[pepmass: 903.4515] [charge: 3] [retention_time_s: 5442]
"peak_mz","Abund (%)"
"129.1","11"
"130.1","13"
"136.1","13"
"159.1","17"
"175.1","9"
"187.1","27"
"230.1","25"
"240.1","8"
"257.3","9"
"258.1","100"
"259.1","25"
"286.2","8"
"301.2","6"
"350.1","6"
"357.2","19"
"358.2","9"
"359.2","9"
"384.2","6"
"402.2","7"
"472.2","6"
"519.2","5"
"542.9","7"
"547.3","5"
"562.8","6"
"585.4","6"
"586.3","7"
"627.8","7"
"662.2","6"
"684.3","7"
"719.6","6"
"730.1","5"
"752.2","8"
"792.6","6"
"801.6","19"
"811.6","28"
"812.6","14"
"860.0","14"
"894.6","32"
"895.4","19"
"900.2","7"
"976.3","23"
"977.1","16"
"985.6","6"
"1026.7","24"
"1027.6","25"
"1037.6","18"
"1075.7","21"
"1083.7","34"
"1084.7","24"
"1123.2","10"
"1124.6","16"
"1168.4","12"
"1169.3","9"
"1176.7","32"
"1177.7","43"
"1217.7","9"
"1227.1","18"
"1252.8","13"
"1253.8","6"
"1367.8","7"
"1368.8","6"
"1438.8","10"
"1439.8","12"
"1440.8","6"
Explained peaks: 136.1 [immonium Y]; 159.1 [immonium W]; 175.1 [y1]; 230.1 [a2]; 240.1 [b2-H2O]; 258.1 [b2]; 357.2 [b3]; 359.2 [y3]; 472.2 [y4]; 585.4 [y5]; 684.3 [y12++]; 792.6 [y14-H2O++]; 801.6 [y14++]; 811.6 [y7]; 812.6 [y7 13C]; 894.6 [y16++]; 976.3 [y17++]; 1026.7 [y18++]; 1083.7 [y19++]; 1176.7 [y20++]; 1252.8 [y11]; 1253.8 [y11 13C]; 1367.8 [y12]; 1368.8 [y12 13C]; 1438.8 [y13]
Ranked matches:
- AWVWNTYADYADESPKPELLAIR: secure
Modified residues: none | Theoretical neutral mass: 2707.3282 Da | Precursor mass error: +1.6 ppm | Observed mass: 2707.333 Da | Order taken from the database: A1-W2, A8-D9, E13-K16, P17-E18, A21-I22

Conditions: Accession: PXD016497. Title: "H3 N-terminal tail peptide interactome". Source organism: Xenopus laevis. Recorded for this sample: material: egg extract; extract: biotinylated H3.3 N-terminal tail peptide pull-down, streptavidin beads. enzyme=trypsin. Spectra were acquired by HCD fragmentation; the instrument was Orbitrap Fusion. The fragment scans are low resolution (about ±0.5 m/z).